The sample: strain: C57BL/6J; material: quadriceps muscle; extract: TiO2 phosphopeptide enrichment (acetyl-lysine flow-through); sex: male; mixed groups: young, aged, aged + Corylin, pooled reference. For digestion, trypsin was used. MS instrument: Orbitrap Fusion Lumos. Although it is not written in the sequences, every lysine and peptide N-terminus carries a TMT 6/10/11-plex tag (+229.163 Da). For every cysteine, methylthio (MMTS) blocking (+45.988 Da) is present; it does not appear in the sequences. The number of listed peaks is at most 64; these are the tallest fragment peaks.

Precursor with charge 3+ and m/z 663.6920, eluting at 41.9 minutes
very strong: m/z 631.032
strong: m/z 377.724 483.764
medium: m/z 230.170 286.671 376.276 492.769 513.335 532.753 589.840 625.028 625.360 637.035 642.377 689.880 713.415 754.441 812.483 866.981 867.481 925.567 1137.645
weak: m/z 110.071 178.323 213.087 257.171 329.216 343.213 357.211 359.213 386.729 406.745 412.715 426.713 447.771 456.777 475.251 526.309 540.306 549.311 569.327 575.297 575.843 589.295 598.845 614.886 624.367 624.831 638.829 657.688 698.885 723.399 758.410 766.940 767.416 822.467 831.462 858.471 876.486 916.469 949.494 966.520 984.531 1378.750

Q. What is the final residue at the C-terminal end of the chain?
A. It is lysine (K).

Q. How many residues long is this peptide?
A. Residues: 13.

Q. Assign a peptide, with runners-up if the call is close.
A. EGRLS[+79.9663]PDIVAEHK 0.99

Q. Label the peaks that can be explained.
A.
* 376.276 = y1
* 513.335 = y2
* 257.171 = y2++
* 642.377 = y3
* 713.415 = y4
* 357.211 = y4++
* 812.483 = y5
* 406.745 = y5++
* 925.567 = y6
* 1137.645 = y8
* 569.327 = y8++
* 359.213 = b1
* 286.671 = b3++
* 343.213 = b4++
* 426.713 = b5++
* 532.753 = b7++
* 589.295 = b8++
* 638.829 = b9++
* 624.367 = y3-H2O
* 766.940 = y12-H3PO4++
* 754.441 = b5-H3PO4
* 377.724 = b5-H3PO4++
* 966.520 = b7-H3PO4
* 483.764 = b7-H3PO4++
* 540.306 = b8-H3PO4++
* 589.840 = b9-H3PO4++
* 1378.750 = b11-H3PO4
* 689.880 = b11-H3PO4++
* 758.410 = b12-H3PO4++
* 631.032 = precursor-H3PO4+++
* 657.688 = precursor-H2O+++
* 213.087 = internal PD
* 110.071 = immonium H
* 230.170 = intact tag

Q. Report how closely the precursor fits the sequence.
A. Calc. m/z 663.6905, error +2.2 ppm.

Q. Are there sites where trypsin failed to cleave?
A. 1, on the C-terminal side of R3.